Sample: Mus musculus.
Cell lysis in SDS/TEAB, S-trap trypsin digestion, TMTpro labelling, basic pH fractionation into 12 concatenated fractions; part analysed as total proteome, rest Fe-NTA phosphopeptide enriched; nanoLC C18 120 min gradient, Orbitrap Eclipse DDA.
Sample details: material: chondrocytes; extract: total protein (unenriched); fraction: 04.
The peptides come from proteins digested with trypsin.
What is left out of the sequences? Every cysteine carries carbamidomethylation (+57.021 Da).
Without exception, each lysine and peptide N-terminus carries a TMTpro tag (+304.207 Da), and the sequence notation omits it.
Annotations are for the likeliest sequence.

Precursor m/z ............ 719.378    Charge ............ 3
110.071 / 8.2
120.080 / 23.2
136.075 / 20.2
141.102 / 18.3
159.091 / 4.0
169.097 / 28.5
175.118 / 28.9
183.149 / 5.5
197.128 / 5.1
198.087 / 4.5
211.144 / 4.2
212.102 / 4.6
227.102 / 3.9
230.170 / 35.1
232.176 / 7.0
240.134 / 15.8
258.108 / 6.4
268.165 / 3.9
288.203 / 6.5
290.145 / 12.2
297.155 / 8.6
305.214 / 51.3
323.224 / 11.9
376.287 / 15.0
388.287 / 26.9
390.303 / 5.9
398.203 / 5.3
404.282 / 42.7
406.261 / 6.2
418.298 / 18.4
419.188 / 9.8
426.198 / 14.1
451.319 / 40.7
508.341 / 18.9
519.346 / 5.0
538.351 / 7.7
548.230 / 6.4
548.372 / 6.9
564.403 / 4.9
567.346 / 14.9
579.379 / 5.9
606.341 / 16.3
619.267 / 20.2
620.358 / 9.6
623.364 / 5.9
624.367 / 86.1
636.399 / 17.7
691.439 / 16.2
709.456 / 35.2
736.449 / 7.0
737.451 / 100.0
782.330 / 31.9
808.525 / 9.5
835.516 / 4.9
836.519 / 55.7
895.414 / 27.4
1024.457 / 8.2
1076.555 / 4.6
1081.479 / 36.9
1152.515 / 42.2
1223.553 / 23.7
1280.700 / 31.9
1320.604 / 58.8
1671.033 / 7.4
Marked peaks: b4+ (737.451); b3+ (624.367); y12+ (1320.604); b5+ (836.519); whole tag (305.214); b1+ (404.282); y10+ (1152.515); y9+ (1081.479); a4+ (709.456); y6+ (782.330); y1+ (175.118); internal PA (169.097); y7+ (895.414); y11+ (1223.553); imm Y (136.075); y5+ (619.267); internal PA-CO (141.102); internal PAA (240.134); a1+ (376.287); b2+ (567.346); internal PAAGE (426.198); y2+ (290.145); y3+ (419.188); a5+ (808.525); internal PAAG (297.155); y8+ (1024.457); internal AGE (258.108); y4+ (548.230); internal VP (197.128); internal VPA (268.165)
Match: VYGLVPAAGELYAEEDR
ID confidence: 0.99
Modifications: only the fixed ones
Formula: C91[13C]7H151N21[15N]2O31
Monoisotopic mass: 2155.1122 Da
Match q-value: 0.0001
Source protein: Melanotransferrin (Meltf, Q9R0R1)
Protein positions: 431-447
Taxon: Mus musculus
Measured neutral mass: 2155.112 Da
Residues the ladder does not order: none